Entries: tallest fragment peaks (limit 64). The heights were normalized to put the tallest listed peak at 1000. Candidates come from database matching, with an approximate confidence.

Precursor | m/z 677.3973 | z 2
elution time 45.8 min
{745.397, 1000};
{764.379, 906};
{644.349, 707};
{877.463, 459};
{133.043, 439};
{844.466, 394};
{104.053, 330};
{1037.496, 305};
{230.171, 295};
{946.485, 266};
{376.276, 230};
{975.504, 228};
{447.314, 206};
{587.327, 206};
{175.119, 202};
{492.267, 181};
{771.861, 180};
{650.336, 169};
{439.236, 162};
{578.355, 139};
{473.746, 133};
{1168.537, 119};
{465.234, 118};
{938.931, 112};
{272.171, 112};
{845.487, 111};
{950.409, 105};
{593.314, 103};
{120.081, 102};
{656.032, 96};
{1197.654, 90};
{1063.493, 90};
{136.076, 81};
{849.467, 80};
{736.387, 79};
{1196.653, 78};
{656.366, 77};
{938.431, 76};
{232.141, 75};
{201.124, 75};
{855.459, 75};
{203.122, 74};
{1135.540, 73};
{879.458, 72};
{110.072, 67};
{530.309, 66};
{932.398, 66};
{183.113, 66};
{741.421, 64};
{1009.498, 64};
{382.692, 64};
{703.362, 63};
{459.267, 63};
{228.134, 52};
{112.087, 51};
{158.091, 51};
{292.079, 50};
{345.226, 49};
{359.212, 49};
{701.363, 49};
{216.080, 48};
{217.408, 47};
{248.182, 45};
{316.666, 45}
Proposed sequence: [TMT6plex]-ELFMEVK[TMT6plex]
Estimated confidence: weak, 55%
Ion assignments: 104.053 is immonium M, 230.171 is tag ion, 376.276 is y1, 120.081 is immonium F, 879.458 is b5, 359.212 is b1

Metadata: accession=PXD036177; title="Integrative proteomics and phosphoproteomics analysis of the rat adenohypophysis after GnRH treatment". The sample was obtained from Rattus norvegicus. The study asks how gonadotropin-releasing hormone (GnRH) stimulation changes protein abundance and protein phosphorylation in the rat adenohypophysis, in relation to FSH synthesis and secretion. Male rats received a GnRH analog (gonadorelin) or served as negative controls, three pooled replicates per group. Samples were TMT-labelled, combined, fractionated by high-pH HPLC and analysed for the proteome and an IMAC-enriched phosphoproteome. Sample conditions: material: adenohypophysis; multiplexed conditions: negative control and GnRH (gonadorelin) treated. The proteins were cleaved with trypsin. The instrument in this experiment was Q Exactive HF; ions were fragmented by HCD.